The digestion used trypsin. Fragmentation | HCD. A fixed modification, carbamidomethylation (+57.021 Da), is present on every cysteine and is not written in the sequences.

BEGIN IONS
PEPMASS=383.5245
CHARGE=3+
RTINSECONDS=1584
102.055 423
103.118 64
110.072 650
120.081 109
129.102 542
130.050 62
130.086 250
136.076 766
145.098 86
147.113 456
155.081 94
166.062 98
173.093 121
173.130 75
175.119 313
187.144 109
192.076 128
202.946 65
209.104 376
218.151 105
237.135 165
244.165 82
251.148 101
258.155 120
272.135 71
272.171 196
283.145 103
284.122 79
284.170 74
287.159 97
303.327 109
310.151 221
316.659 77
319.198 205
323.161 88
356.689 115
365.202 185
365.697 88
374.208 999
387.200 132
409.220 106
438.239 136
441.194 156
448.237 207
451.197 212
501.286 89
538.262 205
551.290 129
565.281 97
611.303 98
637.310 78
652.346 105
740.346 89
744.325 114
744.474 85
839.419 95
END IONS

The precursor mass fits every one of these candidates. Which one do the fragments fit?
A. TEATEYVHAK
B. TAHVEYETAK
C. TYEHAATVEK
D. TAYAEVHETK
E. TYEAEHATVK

Result: B, TAHVEYETAK. The b and y ions that match come to 2 for A, 11 for B, 1 for C, 2 for D and 1 for E.

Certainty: secure, 99%
Fragment assignments:
102.055: Imm-E
110.072: Imm-H
129.102: y1-H2O
130.086: y1-NH3
136.076: Imm-Y
145.098: a2
147.113: y1
155.081: b2-H2O
173.093: b2
218.151: y2
310.151: b3
319.198: y3
409.220: b4
448.237: y4
538.262: b5
611.303: y5
740.346: y6
839.419: y7